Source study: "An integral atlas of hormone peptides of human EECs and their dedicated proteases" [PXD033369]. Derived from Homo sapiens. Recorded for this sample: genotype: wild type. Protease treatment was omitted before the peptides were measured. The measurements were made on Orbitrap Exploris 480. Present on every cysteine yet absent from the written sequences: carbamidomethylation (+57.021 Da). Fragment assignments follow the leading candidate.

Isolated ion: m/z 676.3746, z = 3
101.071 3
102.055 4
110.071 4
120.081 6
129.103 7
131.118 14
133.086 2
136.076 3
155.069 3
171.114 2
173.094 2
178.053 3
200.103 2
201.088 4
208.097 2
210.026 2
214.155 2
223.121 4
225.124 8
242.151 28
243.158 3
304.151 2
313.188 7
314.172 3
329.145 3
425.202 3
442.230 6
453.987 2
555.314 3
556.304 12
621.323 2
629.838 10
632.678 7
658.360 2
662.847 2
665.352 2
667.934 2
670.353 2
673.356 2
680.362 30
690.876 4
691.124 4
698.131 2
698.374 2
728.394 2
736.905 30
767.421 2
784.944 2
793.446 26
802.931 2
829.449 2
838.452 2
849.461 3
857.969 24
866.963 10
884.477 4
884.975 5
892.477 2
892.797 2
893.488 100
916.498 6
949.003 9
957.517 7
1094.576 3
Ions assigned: y10++ 556.30 | y11++ +F 629.84 | y12++ +T 680.36 | y13++ +L 736.91 | y14++ +L 793.45 | y15++ +E 857.97 | y16++ +A 893.49 | y17++ +Q 957.52 | b2 +IQ 242.15 | b3 +A 313.19 | b4 +E 442.23 | b5 +L 555.31 | y10-NH3 1094.58 | y11-NH3++ 621.32 | y13-NH3++ 728.39 | y15-NH3++ 849.46 | y16-H2O++ 884.48 | y16-NH3++ 884.98 | y17-NH3++ 949.00 | b2-NH3 225.12 | b4-NH3 425.20 | a2 214.16 | int GL 171.11 | int AE-CO 173.09 | int QA 200.10 | int AE 201.09 | int AEL 314.17 | int QAE 329.15 | Imm-Q 101.07 | Imm-E 102.06 | Imm-F 120.08
Proposed peptide: IQAELLTFPNSSPGLRRQ, highly likely
Molecular formula: C89H147N27O27
Monoisotopic mass: 2026.0960 Da
Species: Homo sapiens
Precursor neutral mass: 2026.102 Da